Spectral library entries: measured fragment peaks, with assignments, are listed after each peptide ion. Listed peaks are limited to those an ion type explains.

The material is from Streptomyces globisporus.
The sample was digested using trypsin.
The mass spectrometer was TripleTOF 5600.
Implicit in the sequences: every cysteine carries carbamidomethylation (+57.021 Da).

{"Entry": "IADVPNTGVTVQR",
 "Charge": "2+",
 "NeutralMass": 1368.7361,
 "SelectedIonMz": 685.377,
 "ms2": [[86.097,13,"imm. L/I"],[157.136,3,"a2"],[175.120,2,"y1"],[185.127,8,"b2"],[212.104,3,"int(PN)"],[300.154,31,"b3"],[371.230,9,"a4"],[399.224,3,"b4"],[402.252,1,"y3"],[469.244,2,"int(PNTGV)"],[486.266,12,"y9 2+"],[503.293,5,"y4"],[602.366,2,"y5"],[659.384,7,"y6"],[760.423,4,"y7"],[874.480,6,"y8"],[953.531,4,"y9-H2O"],[954.507,3,"y9-NH3"],[971.533,100,"y9"],[1070.599,2,"y10"],[1185.608,3,"y11"],[1256.657,1,"y12"]]}
ID confidence: 0.99